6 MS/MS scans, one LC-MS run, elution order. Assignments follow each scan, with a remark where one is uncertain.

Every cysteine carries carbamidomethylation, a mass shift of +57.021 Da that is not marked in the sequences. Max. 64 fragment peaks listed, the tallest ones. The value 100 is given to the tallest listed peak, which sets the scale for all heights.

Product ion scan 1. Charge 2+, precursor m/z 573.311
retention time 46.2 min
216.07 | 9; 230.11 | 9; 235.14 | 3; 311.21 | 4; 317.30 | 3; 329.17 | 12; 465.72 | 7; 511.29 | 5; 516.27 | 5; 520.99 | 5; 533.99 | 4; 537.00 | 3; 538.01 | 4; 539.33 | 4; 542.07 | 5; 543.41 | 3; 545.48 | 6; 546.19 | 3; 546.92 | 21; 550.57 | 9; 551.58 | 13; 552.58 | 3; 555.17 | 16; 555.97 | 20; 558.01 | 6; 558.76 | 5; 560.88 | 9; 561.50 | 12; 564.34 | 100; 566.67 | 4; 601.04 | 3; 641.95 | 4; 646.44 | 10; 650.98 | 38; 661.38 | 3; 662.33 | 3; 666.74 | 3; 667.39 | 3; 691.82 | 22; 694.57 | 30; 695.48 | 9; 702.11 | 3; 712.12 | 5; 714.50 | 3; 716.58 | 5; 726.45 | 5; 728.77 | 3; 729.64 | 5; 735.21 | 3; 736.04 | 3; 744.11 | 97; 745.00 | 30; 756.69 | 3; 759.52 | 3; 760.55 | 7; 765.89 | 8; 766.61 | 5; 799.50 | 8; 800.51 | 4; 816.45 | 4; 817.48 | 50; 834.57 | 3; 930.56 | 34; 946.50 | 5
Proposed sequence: unassigned

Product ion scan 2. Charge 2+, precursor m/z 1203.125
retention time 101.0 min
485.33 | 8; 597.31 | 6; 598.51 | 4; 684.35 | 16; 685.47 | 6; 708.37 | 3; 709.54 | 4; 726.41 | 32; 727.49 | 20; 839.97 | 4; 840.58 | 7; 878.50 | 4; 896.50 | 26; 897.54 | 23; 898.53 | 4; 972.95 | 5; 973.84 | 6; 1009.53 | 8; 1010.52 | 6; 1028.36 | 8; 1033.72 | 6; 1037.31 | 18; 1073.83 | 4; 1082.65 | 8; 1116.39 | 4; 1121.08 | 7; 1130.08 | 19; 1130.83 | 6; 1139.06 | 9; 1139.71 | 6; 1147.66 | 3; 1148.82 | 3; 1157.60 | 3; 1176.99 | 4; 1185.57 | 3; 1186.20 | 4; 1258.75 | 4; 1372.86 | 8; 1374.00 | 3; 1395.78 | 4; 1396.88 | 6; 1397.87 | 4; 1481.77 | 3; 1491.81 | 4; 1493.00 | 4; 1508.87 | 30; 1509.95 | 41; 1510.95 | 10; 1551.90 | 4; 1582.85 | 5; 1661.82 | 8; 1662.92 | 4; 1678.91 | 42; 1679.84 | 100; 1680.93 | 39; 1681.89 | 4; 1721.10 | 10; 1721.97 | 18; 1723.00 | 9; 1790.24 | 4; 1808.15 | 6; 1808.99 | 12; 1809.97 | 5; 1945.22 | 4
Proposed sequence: KIAFHEPPIN(deam)TFLPDSTYWK (90%)
Fragment assignments: 684.35: y5+, 685.47: y5+ isotope, 708.37: b6-H2O+, 709.54: b6-NH3+, 726.41: b6+, 727.49: b6+ isotope, 840.58: y14++, 878.50: y7-H2O+, 896.50: y7+, 1009.53: y8+, 1010.52: y8+ isotope, 1033.72: b9+, 1037.31: b18++, 1082.65: y18++, 1130.08: b19++ or y19-H2O++, 1139.06: y19++, 1396.88: b12+, 1397.87: b12+ isotope, 1491.81: b13-H2O+, 1509.95: b13+, 1510.95: b13+ isotope, 1582.85: y13+, 1661.82: y14-H2O+, 1679.84: y14+, 1680.93: y14+ isotope, 1721.97: b15+, 1723.00: b15+ isotope, 1808.99: y15+ or b16+

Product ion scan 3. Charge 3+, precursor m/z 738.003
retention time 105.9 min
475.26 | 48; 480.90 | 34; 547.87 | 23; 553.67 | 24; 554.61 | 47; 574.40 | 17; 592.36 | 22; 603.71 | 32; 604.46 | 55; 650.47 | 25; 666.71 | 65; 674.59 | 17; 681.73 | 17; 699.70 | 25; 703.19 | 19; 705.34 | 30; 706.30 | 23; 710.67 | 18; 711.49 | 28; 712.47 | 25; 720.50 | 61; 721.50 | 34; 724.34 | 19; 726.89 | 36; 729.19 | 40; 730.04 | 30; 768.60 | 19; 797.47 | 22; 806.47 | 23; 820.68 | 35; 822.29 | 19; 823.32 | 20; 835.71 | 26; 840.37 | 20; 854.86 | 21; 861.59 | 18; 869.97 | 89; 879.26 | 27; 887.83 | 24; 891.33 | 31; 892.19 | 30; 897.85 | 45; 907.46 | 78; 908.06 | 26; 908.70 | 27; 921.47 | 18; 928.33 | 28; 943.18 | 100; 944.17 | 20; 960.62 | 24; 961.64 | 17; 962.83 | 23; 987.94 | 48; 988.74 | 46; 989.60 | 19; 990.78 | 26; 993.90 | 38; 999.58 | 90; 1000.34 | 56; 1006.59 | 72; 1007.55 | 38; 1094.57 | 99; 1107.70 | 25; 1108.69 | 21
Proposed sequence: HESPQAFYFVN(deam)GEMVWNR (98%)
Fragment assignments: 475.26: y3+, 480.90: b8++, 554.61: b9++, 574.40: y4+, 603.71: b10++, 650.47: b6+, 705.34: y5+, 797.47: b7+, 891.33: y7+, 960.62: b8+, 961.64: b8+ isotope, 1006.59: y8+, 1007.55: y8+ isotope

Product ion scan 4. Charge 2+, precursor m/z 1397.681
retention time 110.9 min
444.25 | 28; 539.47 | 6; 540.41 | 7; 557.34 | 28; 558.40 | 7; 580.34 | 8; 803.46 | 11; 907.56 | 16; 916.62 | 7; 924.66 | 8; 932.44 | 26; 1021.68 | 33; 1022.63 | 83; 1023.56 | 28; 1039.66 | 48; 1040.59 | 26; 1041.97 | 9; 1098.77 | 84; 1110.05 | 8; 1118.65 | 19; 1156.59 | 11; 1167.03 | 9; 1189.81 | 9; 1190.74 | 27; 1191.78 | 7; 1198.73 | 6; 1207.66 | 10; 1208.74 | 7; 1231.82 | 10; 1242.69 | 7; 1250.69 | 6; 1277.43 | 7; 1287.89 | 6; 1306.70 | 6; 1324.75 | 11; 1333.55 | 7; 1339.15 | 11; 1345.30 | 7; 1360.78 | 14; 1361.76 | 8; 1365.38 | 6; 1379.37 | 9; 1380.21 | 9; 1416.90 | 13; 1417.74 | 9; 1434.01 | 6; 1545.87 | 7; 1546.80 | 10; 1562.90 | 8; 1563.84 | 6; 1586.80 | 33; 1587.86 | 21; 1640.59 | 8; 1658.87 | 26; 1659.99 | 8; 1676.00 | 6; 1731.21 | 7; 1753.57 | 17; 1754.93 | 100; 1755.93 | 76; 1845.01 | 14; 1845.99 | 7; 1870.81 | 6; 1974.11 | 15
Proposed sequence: QLLQDLGRDPAPEEIGEEMDLPAEK as its M+1 isotope (60%); or QLLQ(deam)DLGRDPAPEEIGEEMDLPAEK (40%)
Fragment assignments, taking the likeliest candidate: 444.25: y4+, 539.47: y5-H2O+, 540.41: y5-NH3+, 557.34: y5+, 558.40: y5+ isotope, 580.34: b5-H2O+, 803.46: y7+, 907.56: b8-NH3+, 924.66: b8+, 932.44: y8+, 1021.68: b9-H2O+, 1022.63: b9-NH3+, 1023.56: b9-NH3+ isotope, 1039.66: b9+, 1040.59: b9+ isotope, 1041.97: y19++, 1098.77: y20++, 1118.65: y10+ or b10-H2O+, 1189.81: b11-H2O+, 1190.74: b11-NH3+, 1191.78: b11-NH3+ isotope, 1207.66: b11+, 1208.74: b11+ isotope, 1231.82: y11+, 1287.89: b12-NH3+, 1333.55: y24++, 1360.78: y12+, 1361.76: y12+ isotope, 1416.90: b13-NH3+, 1417.74: b13-NH3+ isotope, 1434.01: b13+, 1545.87: b14-NH3+, 1562.90: b14+, 1563.84: b14+ isotope, 1586.80: y14+, 1587.86: y14+ isotope, 1658.87: b15-NH3+, 1659.99: b15-NH3+ isotope, 1676.00: b15+, 1754.93: y16+, 1755.93: y16+ isotope, 1845.01: b17-NH3+, 1845.99: b17-NH3+ isotope, 1974.11: b18-NH3+

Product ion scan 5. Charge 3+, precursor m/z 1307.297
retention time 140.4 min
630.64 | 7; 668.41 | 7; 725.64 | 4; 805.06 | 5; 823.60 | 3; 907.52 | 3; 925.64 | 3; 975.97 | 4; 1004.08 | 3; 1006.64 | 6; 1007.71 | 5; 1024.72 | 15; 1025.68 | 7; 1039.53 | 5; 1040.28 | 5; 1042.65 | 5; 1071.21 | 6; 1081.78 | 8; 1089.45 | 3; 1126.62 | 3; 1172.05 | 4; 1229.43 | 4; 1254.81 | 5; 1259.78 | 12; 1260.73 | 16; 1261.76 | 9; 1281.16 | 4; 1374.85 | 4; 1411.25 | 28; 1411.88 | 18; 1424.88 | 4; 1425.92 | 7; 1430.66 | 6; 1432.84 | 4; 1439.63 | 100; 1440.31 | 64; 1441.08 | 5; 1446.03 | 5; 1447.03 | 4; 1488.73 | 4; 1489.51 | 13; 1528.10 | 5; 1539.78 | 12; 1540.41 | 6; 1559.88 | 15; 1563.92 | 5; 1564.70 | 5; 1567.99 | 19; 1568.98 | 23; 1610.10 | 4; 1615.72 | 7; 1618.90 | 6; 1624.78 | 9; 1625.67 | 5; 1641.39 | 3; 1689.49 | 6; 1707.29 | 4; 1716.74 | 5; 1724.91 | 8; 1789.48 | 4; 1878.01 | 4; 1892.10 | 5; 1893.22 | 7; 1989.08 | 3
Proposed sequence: GVSVEAELGTVGGQ(deam)EDDVVADGIIYADPKECQELVEK (60%); or GVSVEAELGTVGGQEDDVVADGIIYADPKECQ(deam)ELVEK (20%); or something else (20%)
Fragment assignments, taking the likeliest candidate: 805.06: y13++, 1004.08: y17++, 1024.72: b11-H2O+, 1025.68: b11-H2O+ isotope, 1039.53: y18++, 1042.65: b11+, 1259.78: y10+, 1374.85: y11+, 1411.25: y25++, 1439.63: y26++, 1489.51: y27++, 1539.78: y28++, 1567.99: y29++, 1624.78: y30++, 1689.49: y31++, 1716.74: b33++, 1724.91: y32++, 1789.48: y33++, 1892.10: y16+, 1893.22: y16+ isotope

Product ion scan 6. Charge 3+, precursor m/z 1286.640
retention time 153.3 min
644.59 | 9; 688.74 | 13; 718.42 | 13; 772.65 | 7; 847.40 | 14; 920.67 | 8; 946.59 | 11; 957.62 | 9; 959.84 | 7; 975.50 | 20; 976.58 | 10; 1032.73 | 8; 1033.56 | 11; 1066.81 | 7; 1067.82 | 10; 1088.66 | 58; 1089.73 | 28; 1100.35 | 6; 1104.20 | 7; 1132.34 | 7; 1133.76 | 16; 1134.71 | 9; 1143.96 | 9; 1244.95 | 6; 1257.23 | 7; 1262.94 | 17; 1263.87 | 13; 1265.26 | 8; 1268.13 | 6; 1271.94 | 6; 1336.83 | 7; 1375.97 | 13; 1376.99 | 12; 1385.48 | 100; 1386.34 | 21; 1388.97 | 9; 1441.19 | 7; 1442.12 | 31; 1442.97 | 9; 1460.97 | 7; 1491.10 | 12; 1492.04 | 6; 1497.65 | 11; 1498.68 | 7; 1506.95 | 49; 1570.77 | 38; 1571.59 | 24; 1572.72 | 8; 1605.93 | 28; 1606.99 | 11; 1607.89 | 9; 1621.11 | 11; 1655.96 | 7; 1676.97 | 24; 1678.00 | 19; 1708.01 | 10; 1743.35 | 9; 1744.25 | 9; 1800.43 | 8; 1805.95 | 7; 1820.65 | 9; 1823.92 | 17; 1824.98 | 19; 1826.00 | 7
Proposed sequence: AFAEEAVKEIPDASISFEVFADDLETMEKEAAILK as its M+1 isotope (99%)
Fragment assignments: 644.59: y6+, 688.74: y12++, 718.42: b7+, 772.65: y7+, 957.62: b9-H2O+, 975.50: b9+, 976.58: b9+ isotope, 1032.73: y9+, 1088.66: b10+, 1089.73: b10+ isotope, 1100.35: y19++, 1104.20: y30+++, 1133.76: y10+, 1134.71: y10+ isotope, 1143.96: y20++, 1244.95: y11-H2O+, 1262.94: y11+ or y34+++, 1336.83: y24++, 1375.97: y12+, 1376.99: y12+ isotope, 1385.48: y25++, 1442.12: y26++, 1491.10: y13+, 1492.04: y13+ isotope, 1570.77: y28++, 1605.93: y14+, 1606.99: y14+ isotope, 1676.97: y15+, 1678.00: y15+ isotope, 1823.92: y16+, 1824.98: y16+ isotope

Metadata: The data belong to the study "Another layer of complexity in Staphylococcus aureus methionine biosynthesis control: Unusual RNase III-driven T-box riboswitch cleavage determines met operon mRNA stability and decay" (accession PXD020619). Source organism: Staphylococcus aureus subsp. aureus str. Newman. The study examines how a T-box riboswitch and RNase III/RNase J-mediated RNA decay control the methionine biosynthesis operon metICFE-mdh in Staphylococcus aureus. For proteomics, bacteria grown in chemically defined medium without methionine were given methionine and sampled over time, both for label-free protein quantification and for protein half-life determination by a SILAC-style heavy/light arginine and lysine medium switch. The sample: strain: Newman; material: cells; medium: chemically defined medium without methionine; treatment: methionine addition after methionine deprivation; dose: 10 mM methionine; time: 240 min after methionine addition; method: Orbitrap Elite, label-free. Proteins were subjected to digestion with trypsin. Peptides were fragmented with CID. Fragment m/z values are accurate only to about 0.5.